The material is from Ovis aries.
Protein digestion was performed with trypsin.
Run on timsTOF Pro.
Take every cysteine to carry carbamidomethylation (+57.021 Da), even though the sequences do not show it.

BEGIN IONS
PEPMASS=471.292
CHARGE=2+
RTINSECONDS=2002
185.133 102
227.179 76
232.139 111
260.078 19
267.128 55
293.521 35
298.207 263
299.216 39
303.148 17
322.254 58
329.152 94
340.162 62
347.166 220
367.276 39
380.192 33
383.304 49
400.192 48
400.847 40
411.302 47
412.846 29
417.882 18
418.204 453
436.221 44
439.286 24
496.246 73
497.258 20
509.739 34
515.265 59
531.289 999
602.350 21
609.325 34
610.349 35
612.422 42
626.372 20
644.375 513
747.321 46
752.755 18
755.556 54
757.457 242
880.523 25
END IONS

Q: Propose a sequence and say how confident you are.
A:
* ALLILAN[Deamidated]GR	0.99

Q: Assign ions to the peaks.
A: 232.139 = y2, 298.207 = b3, 347.166 = y3, 383.304 = a4, 400.192 = y4-H2O, 411.302 = b4, 418.204 = y4, 531.289 = y5, 644.375 = y6, 757.457 = y7

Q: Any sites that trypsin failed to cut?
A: The peptide contains none.

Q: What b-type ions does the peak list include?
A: b3 and b4.

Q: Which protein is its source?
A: Annexin A3 (ANXA3, A0AC11B6B5), residues 155 to 163.

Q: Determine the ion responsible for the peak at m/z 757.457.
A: m/z 757.457 is labelled y7, which refers to the last 7 residues (LILANGR), charge 1+.